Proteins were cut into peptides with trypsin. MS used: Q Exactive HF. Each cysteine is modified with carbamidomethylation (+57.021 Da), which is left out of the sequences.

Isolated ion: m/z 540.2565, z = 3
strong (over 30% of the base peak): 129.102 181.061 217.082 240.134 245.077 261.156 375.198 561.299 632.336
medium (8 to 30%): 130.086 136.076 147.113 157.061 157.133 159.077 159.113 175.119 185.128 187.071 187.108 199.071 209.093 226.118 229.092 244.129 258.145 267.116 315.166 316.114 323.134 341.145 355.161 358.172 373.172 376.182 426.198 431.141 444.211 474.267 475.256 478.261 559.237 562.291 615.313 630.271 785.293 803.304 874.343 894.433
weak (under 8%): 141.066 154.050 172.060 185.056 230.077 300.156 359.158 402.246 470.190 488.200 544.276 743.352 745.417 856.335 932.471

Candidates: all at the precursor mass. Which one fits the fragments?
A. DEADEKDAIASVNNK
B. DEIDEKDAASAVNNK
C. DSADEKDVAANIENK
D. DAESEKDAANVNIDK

A fits best. Matched b and y fragment ions: 12 for A, 6 for B, 2 for C and 3 for D.

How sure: 99%
Annotated peaks: 217.08 a2 | 129.10 y1-H2O | 261.16 y2 | 245.08 b2 | 632.34 y6 | 561.30 y5 | 375.20 y3 | 240.13 int(EK-H2O) | 157.13 int(AI-CO) | 874.34 b8 | 244.13 y2-NH3 | 358.17 y3-NH3 | 147.11 y1 | 159.11 int(SV-CO) | 803.30 b7 | 130.09 y1-NH3 | 474.27 y4 | 444.21 int(ADEK) | 187.07 int(AD) | 316.11 b3 | 355.16 int(DEK-H2O) | 159.08 int(AS) | 785.29 b7-H2O | 185.13 int(AI) | 431.14 b4 | 258.15 int(EK) | 315.17 int(KDA) | 373.17 int(DEK) | 615.31 y6-NH3 | 187.11 int(SV) | 229.09 int(NN) | 300.16 int(DAI) | 745.42 y7 | 488.20 int(DEKD) | 141.07 int(AS-H2O) | 544.28 y5-NH3 | 856.34 b8-H2O